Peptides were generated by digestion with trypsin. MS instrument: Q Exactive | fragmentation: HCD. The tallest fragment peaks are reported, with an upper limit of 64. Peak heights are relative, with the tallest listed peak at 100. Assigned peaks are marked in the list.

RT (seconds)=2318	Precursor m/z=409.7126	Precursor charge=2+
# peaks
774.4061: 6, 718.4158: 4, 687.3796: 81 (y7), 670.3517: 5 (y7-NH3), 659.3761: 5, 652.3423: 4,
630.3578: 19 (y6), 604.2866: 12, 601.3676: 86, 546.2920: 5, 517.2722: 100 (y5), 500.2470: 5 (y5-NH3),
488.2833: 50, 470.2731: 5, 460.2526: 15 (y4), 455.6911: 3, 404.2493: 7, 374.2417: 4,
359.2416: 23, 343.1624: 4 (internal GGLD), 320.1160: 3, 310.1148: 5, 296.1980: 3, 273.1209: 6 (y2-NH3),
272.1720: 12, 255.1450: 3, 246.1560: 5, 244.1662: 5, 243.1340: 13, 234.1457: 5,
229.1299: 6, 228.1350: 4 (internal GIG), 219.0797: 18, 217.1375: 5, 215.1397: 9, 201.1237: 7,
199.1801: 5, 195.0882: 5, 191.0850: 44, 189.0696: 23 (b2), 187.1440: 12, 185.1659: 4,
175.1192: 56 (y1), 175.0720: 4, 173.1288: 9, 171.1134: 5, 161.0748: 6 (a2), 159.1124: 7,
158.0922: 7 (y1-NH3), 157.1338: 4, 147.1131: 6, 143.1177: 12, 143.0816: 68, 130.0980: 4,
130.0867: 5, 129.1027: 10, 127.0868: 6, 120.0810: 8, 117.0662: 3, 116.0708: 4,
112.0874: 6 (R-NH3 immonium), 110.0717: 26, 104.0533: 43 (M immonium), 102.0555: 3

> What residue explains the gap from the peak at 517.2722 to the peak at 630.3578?
Gap of 113.0856 observed, consistent with residue mass 113.0841 for leucine or isoleucine (L/I).

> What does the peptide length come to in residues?
Number of residues: 8.

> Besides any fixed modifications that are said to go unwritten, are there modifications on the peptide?
Negative.

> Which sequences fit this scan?
* MGIGGLDR - 0.99